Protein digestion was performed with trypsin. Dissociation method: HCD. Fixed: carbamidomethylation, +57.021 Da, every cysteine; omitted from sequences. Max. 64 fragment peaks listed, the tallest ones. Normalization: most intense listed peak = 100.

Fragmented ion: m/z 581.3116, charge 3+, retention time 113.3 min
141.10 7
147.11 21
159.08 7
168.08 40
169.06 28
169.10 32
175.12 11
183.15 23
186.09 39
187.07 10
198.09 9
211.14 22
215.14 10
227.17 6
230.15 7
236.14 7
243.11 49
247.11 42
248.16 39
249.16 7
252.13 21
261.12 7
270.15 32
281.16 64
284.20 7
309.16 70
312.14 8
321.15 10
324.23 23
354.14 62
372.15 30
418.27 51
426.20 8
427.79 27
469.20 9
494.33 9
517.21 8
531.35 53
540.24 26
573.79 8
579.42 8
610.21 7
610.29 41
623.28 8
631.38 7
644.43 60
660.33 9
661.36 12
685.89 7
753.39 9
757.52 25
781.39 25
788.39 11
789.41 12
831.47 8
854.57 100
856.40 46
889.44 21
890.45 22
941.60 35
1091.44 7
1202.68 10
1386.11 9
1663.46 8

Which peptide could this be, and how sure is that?
1) EGGQPATCSPLLLGITK: almost certain

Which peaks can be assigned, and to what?
y8 854.57, b4-18 354.14, y6 644.43, y5 531.35, y4 418.27, internal GGQ 243.11, y2 248.16, internal GQ 186.09, y9 941.60, internal PAT 270.15, internal PA 169.10, b4 372.15, b2-18 169.06, y8^2 427.79, b6 540.24, y7 757.52, internal PLL 324.23, internal PL-28 183.15, internal PL 211.14, y1 147.11, internal PAT-18 252.13, b2 187.07, y11 1202.68, internal IT 215.14, internal PLLLG 494.33, b5 469.20, internal PATCS 517.21, b7-18 623.28, a2 159.08, internal LLG 284.20, y2-18 230.15, internal PA-28 141.10, y13^2 685.89, internal LL 227.17

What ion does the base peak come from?
m/z 854.57 is assigned as y8, that is, the last 8 residues (PLLLGITK), charge 1+.